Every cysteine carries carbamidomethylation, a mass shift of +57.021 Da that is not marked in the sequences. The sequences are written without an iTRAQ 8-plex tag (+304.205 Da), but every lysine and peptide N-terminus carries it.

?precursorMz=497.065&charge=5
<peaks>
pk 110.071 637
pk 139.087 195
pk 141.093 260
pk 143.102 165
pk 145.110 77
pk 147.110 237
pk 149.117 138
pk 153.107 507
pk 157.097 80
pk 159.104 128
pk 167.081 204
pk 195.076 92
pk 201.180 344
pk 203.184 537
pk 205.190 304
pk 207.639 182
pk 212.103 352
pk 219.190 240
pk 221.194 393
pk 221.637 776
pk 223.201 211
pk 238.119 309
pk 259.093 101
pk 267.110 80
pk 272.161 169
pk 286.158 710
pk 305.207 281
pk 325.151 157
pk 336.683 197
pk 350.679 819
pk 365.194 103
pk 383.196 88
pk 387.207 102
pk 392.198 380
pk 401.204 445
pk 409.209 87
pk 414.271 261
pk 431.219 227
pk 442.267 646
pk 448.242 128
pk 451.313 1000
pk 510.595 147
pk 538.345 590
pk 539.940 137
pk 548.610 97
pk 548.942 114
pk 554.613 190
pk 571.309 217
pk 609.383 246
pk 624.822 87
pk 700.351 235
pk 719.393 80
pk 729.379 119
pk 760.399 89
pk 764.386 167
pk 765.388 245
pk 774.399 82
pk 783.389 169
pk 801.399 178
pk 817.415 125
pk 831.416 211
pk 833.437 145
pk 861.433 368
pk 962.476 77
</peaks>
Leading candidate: HEETPGHRPTTNPNASK - 0.99
Modified residues: only the fixed ones
Formula: C91[13C]14H169N33[15N]2O34
Calculated monoisotopic mass: 2480.2982 Da
Share of listed intensity explained: 52%
Cleavages seen: 10 of 16
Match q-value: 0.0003
Precursor neutral mass: 2480.289 Da
Residues the ladder does not order: P5-R8, P9-T11, P13-N14
Fragment matches:
110.071  immonium H
212.103  internal NP
221.637  b1++
259.093  internal EE
286.158  b2++
350.679  b3++
392.198  b4-H2O++
401.204  b4++
414.271  a1
442.267  b1
451.313  y1
538.345  y2
554.613  b12+++
571.309  b2
609.383  y3
624.822  b8++
700.351  b3
765.388  b11-H2O++
774.399  b11++
783.389  b4-H2O
801.399  b4
831.416  b12++

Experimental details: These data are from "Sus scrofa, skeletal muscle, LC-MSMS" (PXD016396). Taxonomy: Sus scrofa domesticus. The sample: run type: fraction series; strain: Duroc x Landrace x Large White crossbred; material: longissimus dorsi skeletal muscle; multiplexed diets: control (1.31% lysine), lysine deficiency (0.83% lysine), lysine rescue, pooled reference; fraction: 8. Protein digestion was performed with trypsin. Mass spectrometer Orbitrap Fusion, fragmentation HCD.